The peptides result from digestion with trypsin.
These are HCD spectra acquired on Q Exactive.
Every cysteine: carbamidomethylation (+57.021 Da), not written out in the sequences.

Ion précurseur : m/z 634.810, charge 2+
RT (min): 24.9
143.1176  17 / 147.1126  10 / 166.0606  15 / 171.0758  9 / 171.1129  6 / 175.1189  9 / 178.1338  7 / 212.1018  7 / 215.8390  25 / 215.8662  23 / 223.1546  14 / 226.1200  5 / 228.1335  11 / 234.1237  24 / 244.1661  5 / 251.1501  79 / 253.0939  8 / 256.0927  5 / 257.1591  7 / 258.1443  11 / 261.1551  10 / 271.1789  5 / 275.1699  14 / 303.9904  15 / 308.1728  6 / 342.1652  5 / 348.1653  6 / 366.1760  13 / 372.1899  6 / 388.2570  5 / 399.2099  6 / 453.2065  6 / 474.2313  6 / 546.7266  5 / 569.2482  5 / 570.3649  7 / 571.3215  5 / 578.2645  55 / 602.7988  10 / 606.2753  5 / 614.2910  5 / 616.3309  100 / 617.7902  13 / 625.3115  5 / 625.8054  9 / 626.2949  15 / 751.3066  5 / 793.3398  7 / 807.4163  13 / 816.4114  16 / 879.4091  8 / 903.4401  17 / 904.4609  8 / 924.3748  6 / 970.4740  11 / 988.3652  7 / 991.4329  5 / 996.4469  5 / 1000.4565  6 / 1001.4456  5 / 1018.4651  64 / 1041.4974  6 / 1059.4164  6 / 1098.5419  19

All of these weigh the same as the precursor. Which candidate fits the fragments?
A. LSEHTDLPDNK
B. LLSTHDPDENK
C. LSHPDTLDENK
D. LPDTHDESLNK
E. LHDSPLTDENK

Candidate E. b and y ions with a match: 3 for A, 4 for B, 4 for C, 3 for D and 11 for E.

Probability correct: 99%
What each peak is: 147.1126 y1, 223.1546 a2, 251.1501 b2, 253.0939 int. HD, 261.1551 y2, 348.1653 b3-H2O, 366.1760 b3, 372.1899 y3-H2O, 453.2065 b4, 578.2645 y10++, 606.2753 y5, 625.8054 precursor-H2O++, 626.2949 precursor-NH3++, 816.4114 y7, 879.4091 b8, 903.4401 y8, 1000.4565 y9-H2O, 1001.4456 y9-NH3, 1018.4651 y9